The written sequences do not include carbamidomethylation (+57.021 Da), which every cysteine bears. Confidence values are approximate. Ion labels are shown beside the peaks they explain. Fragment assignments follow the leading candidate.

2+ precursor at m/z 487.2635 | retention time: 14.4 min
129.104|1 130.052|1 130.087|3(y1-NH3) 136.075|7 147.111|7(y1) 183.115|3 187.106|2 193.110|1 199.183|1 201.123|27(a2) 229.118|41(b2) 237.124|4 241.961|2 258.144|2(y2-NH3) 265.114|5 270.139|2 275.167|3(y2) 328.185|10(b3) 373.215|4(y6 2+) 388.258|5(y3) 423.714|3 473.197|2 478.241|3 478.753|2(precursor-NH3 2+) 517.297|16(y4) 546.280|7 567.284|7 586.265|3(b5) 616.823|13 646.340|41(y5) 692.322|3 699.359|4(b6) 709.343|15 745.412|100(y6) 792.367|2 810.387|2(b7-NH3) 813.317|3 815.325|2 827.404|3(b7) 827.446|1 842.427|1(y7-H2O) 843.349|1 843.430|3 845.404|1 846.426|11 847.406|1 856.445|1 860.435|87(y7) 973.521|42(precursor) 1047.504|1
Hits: {"IDVEELQK": 0.99}
Modifications: none
Calculated mass: 972.5128 Da
Share of listed intensity explained: 78%
Bond coverage: 7 of 7
Measured neutral mass: 972.512 Da

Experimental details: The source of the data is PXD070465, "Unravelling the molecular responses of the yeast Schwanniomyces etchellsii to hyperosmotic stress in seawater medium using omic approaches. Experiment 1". Sample details: organism: Schwanniomyces etchellsii; strain: CECT 11406; material: yeast cells. For digestion, trypsin was used. The instrument used was TripleTOF 6600+.